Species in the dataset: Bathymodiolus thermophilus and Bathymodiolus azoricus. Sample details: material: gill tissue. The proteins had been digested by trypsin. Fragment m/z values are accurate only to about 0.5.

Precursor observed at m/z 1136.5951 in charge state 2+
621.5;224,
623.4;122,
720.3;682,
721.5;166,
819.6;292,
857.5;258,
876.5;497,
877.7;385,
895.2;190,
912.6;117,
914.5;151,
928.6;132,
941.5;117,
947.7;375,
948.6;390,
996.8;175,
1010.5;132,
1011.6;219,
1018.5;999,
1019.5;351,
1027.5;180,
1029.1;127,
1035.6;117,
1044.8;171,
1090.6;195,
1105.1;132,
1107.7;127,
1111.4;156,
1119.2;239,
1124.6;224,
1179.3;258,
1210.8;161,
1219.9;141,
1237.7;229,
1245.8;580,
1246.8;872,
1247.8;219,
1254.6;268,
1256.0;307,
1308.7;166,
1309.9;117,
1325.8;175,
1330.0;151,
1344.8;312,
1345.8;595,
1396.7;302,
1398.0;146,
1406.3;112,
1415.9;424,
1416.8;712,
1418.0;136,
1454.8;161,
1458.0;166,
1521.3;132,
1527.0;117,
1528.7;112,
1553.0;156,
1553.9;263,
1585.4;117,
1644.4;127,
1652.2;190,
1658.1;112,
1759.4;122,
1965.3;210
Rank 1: DALENSNIAVNIAAGVVTSQASK
Probability: 90%
Runners-up: none
Explained intensity: 47% | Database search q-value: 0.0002
Fragment annotation:
621.5	y6
623.4	y13^2
720.3	y7
721.5	y7 isotope
819.6	y8
857.5	b8
876.5	y9
928.6	b9
947.7	y10
1010.5	b10-17
1018.5	y11
1019.5	y11 isotope
1027.5	b10
1124.6	b11-17
1237.7	b12-17
1245.8	y13
1254.6	b12
1308.7	b13-17
1309.9	b13-17 isotope
1325.8	b13
1344.8	y14
1396.7	b14
1415.9	y15
1528.7	y16
1553.0	b16